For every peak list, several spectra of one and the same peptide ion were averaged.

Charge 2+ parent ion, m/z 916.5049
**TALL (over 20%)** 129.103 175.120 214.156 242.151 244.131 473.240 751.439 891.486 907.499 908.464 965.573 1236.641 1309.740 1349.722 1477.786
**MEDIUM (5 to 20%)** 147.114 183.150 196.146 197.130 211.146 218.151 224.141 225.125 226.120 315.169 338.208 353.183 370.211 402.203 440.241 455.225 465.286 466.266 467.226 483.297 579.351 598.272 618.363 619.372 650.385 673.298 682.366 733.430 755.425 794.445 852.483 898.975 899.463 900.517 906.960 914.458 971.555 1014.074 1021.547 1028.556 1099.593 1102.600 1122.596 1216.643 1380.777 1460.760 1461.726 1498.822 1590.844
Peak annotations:
y1	175.120
y3	440.241
y5	682.366
y7	908.464
y8	1021.547
y9	1122.596
y10	1236.641
y11	1349.722
y12	1477.786
y14(2+)	852.483
b2	242.151
b4	483.297
y12-NH3	1460.760
b2-H2O	224.141
b2-NH3	225.125
b3-NH3	338.208
b4-H2O	465.286
b4-NH3	466.266
b5-NH3	579.351
b7-NH3	794.445
a2	214.156
p-H2O(2+)	907.499
int LP-CO	183.150
int LP	211.146
Best hit: QLIQLNTLPELEQHR (0.99)
Modified residues: none | Formula: C80H134N24O25 | Intensity explained: 44% | Cleavages seen: 11 of 14 | Protein match: HTH-type transcriptional regulator MalT (malT, P06993) | Stretches of unproven order: P9-E10, L11-E12, Q13-H14

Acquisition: The sample was prepared from Escherichia coli. Fragmentation was done with HCD.